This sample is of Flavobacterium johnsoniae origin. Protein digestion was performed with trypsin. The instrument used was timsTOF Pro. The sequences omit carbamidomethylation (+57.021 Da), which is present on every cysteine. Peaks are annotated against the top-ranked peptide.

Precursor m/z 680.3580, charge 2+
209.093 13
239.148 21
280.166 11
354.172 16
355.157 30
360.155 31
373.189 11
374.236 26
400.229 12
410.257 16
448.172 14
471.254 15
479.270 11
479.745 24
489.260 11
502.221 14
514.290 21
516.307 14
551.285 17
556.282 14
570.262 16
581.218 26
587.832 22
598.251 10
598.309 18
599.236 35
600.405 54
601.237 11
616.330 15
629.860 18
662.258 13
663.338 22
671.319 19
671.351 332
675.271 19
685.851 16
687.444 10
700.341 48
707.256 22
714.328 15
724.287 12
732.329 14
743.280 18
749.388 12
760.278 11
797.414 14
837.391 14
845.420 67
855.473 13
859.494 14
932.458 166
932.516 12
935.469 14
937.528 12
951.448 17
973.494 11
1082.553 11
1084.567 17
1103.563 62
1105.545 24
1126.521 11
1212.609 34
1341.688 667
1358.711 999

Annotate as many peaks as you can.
{"b2-H2O": 239.148, "b3-H2O": 354.172, "b3-NH3": 355.157, "y3": 374.236, "b5-H2O": 598.251, "b11-H2O^2+": 598.309, "b5-NH3": 599.236, "y5": 600.405, "y11^2+": 616.330, "precursor-H2O^2+": 671.351, "y6": 687.444, "b7-NH3": 743.280, "y8": 859.494, "b10-NH3": 1082.553, "y10": 1103.563}

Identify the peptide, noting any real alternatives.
{"QKDEDGSLLINK": 0.99}

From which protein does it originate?
6-phosphogluconate dehydrogenase, decarboxylating (SAMN05444388_102359, A0A1M5J2P7), residues 242 to 253.

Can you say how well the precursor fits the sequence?
The calculated m/z comes out at 680.3594, for an error of -2.0 ppm.

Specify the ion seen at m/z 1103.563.
The peak at m/z 1103.563 comes from y10, that is, the last 10 residues (DEDGSLLINK), charge 1+.

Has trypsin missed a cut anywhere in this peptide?
The enzyme failed to cut after K2, giving a count of 1.